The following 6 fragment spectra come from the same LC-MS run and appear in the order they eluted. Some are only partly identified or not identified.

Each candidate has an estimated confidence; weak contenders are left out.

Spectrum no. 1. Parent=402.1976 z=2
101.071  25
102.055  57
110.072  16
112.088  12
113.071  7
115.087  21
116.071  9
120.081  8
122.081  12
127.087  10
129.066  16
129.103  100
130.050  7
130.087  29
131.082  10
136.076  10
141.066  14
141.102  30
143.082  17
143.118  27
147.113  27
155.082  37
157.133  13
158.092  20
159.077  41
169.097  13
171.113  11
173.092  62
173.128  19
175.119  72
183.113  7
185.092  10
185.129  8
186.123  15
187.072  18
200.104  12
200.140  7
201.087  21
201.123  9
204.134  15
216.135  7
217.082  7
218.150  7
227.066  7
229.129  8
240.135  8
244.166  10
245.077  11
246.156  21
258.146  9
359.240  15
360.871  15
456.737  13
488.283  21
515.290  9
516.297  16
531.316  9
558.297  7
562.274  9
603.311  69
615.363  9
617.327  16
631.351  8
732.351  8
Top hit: AEDEIAR
ID confidence: 0.99
Formula: C32H54N10O14 | Calculated monoisotopic mass: 802.3821 Da | Bond coverage: 6 of 6 | Measured neutral mass: 802.381 Da | Residues whose order the peaks leave open: none
Fragment ions: Imm-E at 102.055 | Imm-R-17 at 112.088 | y1-17 at 158.092 | a2 at 173.092 | y1 at 175.119 | b2 at 201.087 | y2-17 at 229.129 | y2 at 246.156 | y3 at 359.240 | y4 at 488.283 | y5 at 603.311 | y6 at 732.351

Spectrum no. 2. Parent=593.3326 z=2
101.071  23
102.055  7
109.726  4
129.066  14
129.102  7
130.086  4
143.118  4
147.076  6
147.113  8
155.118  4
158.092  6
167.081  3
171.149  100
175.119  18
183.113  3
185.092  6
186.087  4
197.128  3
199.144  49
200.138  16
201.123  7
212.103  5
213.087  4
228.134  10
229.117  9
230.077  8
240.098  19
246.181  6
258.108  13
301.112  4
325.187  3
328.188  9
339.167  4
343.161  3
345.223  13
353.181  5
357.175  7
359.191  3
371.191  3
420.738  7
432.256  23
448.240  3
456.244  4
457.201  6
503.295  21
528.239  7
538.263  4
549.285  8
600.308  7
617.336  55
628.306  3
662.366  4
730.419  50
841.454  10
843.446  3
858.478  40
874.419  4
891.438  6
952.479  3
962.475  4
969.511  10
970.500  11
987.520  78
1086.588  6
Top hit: VVEQLNASGIR
ID confidence: 0.99
Formula: C50H88N16O17 | Calculated monoisotopic mass: 1184.6513 Da | Bond coverage: 9 of 10 | Measured neutral mass: 1184.651 Da | Residues whose order the peaks leave open: G9-I10
Fragment ions: Imm-Q at 101.071 | Imm-E at 102.055 | y1-17 at 158.092 | a2 at 171.149 | y1 at 175.119 | int(NA) at 186.087 | b2 at 199.144 | int(LN-28) at 200.138 | int(VE-28) at 201.123 | int(LN) at 228.134 | int(VE) at 229.117 | int(EQ-18) at 240.098 | int(EQ) at 258.108 | b3 at 328.188 | int(VEQ-18) at 339.167 | y3 at 345.223 | int(EQL-18) at 353.181 | int(VEQ) at 357.175 | int(EQL) at 371.191 | y8-18(2+) at 420.738 | y4 at 432.256 | b4 at 456.244 | y5 at 503.295 | y6-17 at 600.308 | y6 at 617.336 | y7 at 730.419 | y8 at 858.478 | y9-18 at 969.511 | y9-17 at 970.500 | y9 at 987.520 | y10 at 1086.588

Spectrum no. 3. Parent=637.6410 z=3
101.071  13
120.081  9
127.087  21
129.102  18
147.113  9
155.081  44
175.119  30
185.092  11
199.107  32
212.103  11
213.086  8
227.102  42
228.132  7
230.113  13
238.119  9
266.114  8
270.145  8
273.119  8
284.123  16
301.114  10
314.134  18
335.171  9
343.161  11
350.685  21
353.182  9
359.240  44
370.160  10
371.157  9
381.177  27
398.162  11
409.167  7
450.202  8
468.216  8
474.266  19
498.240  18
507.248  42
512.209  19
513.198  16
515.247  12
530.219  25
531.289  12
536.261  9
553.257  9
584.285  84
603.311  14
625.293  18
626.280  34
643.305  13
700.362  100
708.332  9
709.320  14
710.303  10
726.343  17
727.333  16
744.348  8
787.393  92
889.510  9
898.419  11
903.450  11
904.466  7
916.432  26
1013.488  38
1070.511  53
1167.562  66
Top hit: QTADNLTPGPESPEDAIR
ID confidence: 0.99
Formula: C79H127N23O32 | Calculated monoisotopic mass: 1909.9017 Da | Bond coverage: 13 of 17 | Measured neutral mass: 1909.901 Da | Residues whose order the peaks leave open: Q1-T2, A3-N5, A16-I17
Fragment ions: a1 at 101.071 | int(PG-28) at 127.087 | int(PG) at 155.081 | y1 at 175.119 | int(SP) at 185.092 | int(TP) at 199.107 | b2-18 at 212.103 | b2-17 at 213.086 | int(PE) at 227.102 | int(NL) at 228.132 | b2 at 230.113 | b3-17 at 284.123 | int(ADN) at 301.114 | int(PES) at 314.134 | int(DNL) at 343.161 | y6(2+) at 350.685 | int(TPGP) at 353.182 | y3 at 359.240 | int(GPES) at 371.157 | int(PGPE) at 381.177 | y4 at 474.266 | y9-18(2+) at 498.240 | y9(2+) at 507.248 | b5-18 at 512.209 | b5-17 at 513.198 | b5 at 530.219 | y11(2+) at 584.285 | y5 at 603.311 | b6-18 at 625.293 | b6-17 at 626.280 | b6 at 643.305 | y6 at 700.362 | b7-18 at 726.343 | b7 at 744.348 | y7 at 787.393 | b9 at 898.419 | y8 at 916.432 | y9 at 1013.488 | y10 at 1070.511 | y11 at 1167.562

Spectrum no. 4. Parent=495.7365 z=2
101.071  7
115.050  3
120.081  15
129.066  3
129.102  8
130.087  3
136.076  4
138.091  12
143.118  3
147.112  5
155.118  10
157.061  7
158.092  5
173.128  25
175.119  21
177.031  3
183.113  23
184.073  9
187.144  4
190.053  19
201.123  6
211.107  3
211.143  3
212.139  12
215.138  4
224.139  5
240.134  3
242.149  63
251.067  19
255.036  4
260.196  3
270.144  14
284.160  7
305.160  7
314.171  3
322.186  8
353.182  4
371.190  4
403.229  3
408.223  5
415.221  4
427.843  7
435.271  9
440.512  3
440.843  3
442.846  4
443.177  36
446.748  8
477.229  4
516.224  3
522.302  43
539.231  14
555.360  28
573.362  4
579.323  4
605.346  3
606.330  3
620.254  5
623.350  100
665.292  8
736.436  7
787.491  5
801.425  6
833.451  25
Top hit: [Acetyl]-M[Oxidation]MDPLLGR
ID confidence: 0.40
Measured neutral mass: 989.458 Da
Fragment ions: y1-17 at 158.092 | y1 at 175.119 | b1 at 190.053 | y5 at 555.360 | y7 at 801.425

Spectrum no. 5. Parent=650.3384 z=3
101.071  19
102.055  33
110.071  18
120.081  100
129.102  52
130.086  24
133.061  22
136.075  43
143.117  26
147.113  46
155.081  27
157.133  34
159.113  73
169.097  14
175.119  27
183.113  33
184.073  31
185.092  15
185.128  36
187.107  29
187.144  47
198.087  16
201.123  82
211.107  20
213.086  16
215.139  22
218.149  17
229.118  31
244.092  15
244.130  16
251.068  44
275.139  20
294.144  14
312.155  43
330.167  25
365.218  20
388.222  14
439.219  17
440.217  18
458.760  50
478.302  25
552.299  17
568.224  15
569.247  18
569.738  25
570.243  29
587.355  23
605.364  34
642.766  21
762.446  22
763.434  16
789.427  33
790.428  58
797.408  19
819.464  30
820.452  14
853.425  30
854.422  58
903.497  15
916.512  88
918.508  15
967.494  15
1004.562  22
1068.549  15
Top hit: SVGINEFGASAPGPLLYEK
ID confidence: 0.90
Formula: C89H137N21O28 | Calculated monoisotopic mass: 1947.9942 Da | Bond coverage: 8 of 18 | Measured neutral mass: 1947.993 Da | Residues whose order the peaks leave open: S1-V2, I4-A11, P14-L15, Y17-E18
Fragment ions: Imm-E at 102.055 | Imm-F at 120.081 | y1-18 at 129.102 | y1-17 at 130.086 | Imm-Y at 136.075 | y1 at 147.113 | a2 at 159.113 | b2-18 at 169.097 | b2 at 187.107 | y3-18(2+) at 211.107 | b3 at 244.130 | int(PGPL) at 365.218 | y3 at 439.219 | y8(2+) at 458.760 | int(PGPLL) at 478.302 | y4 at 552.299 | y6 at 762.446 | y7 at 819.464 | y8 at 916.512

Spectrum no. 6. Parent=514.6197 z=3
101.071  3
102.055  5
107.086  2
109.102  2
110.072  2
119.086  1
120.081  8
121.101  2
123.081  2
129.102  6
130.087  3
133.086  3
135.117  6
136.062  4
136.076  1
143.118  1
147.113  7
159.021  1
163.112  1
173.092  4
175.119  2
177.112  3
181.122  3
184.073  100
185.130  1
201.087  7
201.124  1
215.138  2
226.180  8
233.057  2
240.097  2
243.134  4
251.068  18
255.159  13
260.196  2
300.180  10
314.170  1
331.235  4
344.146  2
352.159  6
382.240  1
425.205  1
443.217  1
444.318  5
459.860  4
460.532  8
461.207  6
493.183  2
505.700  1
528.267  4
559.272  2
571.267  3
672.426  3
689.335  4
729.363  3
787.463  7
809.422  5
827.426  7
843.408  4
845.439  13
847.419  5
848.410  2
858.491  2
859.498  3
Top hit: AELEQLADDILAIK
ID confidence: 0.90
Formula: C68H116N16O24 | Calculated monoisotopic mass: 1540.8348 Da | Bond coverage: 11 of 13 | Measured neutral mass: 1540.837 Da | Residues whose order the peaks leave open: A1-E2, D9-I10
Fragment ions: Imm-Q at 101.071 | Imm-E at 102.055 | y1-18 at 129.102 | y1-17 at 130.087 | y1 at 147.113 | a2 at 173.092 | b2 at 201.087 | y2 at 260.196 | b3 at 314.170 | y3 at 331.235 | b4-18 at 425.205 | b4 at 443.217 | y4 at 444.318 | b5 at 571.267 | y6 at 672.426 | y7 at 787.463 | y8 at 858.491

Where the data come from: Sample from Chlorella vulgaris. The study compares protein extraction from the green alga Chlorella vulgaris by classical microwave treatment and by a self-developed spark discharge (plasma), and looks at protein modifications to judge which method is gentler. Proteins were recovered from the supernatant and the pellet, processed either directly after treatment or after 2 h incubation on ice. Experimental condition: material: whole cells; treatment: spark discharge; extract: pellet; time: directly processed. The proteins had been digested by trypsin. Measured on Q Exactive (HCD).